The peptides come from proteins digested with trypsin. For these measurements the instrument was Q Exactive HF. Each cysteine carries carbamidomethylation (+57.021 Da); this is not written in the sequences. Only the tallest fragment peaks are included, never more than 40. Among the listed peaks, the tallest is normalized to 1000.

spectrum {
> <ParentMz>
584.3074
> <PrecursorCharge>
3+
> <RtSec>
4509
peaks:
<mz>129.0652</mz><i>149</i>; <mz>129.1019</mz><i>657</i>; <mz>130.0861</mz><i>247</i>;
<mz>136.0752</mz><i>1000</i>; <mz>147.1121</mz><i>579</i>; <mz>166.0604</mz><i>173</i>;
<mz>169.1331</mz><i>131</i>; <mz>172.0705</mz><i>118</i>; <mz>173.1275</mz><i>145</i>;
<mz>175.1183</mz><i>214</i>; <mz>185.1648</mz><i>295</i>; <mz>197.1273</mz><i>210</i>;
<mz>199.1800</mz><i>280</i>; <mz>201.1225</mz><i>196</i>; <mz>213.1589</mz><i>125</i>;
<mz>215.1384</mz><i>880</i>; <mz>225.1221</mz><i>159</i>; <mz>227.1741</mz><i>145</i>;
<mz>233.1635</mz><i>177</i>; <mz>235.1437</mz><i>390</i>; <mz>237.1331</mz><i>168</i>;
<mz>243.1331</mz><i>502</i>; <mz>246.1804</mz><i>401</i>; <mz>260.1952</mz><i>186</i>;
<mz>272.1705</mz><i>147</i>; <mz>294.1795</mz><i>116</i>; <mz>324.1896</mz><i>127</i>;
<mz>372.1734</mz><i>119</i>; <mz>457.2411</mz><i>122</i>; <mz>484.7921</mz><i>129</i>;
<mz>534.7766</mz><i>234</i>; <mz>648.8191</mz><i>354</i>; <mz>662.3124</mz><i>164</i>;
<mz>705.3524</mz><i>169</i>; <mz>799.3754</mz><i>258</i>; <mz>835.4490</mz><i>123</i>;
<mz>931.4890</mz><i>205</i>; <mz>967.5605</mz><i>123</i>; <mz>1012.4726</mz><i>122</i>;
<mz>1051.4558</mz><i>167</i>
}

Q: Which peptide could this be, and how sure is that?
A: EIVLGNLNVHWDDVK - 99%

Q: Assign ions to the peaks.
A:
215.1384 → a2
129.1019 → y1-H2O
147.1121 → y1
243.1331 → b2
246.1804 → y2
648.8191 → y11++
799.3754 → y6
130.0861 → y1-NH3
705.3524 → y12++
662.3124 → y5
225.1221 → b2-H2O
324.1896 → b3-H2O
1012.4726 → y8

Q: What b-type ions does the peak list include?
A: b2.